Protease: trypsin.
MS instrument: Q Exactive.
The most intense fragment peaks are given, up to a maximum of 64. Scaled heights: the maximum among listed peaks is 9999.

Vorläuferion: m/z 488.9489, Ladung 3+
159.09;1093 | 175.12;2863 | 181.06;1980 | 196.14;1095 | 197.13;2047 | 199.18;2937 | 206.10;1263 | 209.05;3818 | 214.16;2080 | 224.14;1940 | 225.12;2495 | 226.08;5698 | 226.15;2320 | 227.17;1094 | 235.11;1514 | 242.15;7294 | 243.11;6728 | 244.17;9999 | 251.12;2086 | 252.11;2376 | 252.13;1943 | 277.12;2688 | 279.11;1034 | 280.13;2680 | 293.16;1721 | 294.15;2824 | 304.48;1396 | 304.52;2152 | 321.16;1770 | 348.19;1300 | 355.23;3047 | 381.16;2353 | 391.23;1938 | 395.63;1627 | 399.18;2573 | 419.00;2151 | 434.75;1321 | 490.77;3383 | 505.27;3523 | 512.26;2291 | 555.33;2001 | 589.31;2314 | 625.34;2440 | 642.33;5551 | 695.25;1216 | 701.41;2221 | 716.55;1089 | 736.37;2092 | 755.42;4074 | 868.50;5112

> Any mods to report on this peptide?
Negative.

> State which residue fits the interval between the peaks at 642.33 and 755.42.
Spacing 113.09 -> leucine or isoleucine (L/I), residue mass 113.08.

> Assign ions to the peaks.
226.08,b2-17
226.15,y2-18
243.11,b2
244.17,y2
355.23,QIL internal
391.23,y3
399.18,HNF internal
434.75,y7^2+
505.27,y4
512.26,LHNF internal
555.33,y9^2+
642.33,y5
755.42,y6
868.50,y7

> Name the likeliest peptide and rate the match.
NQILQLLHNFPK
How sure: confident